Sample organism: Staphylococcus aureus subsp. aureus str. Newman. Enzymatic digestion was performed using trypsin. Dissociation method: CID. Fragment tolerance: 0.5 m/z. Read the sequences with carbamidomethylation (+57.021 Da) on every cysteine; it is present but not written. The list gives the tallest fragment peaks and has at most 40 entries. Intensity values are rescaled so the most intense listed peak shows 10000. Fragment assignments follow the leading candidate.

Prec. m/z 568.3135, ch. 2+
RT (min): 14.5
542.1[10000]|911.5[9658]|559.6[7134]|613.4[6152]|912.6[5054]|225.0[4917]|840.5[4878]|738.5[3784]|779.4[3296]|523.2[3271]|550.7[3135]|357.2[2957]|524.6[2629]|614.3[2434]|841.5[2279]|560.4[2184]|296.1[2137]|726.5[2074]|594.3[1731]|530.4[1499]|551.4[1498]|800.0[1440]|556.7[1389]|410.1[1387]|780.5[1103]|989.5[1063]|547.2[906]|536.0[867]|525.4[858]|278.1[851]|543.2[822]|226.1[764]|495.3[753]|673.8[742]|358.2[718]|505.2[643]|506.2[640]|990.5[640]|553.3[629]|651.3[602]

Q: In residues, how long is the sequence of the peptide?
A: A total of 11 residues.

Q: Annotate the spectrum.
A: 911.5 y9, 559.6 prec-H2O²⁺, 613.4 y6, 912.6 y9+i, 225.0 b2, 840.5 y8, 779.4 b8, 523.2 b5, 357.2 y3, 614.3 y6+i, 841.5 y8+i, 296.1 b3, 726.5 y7, 594.3 b6, 410.1 b4, 780.5 b8+i, 989.5 b10, 278.1 b3-H2O, 358.2 y3+i, 505.2 b5-H2O, 990.5 b10+i, 651.3 b7

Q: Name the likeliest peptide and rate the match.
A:
- SHANIAGQPLK | 0.99

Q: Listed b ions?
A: b2, b3, b4, b5, b6, b7, b8 and b10.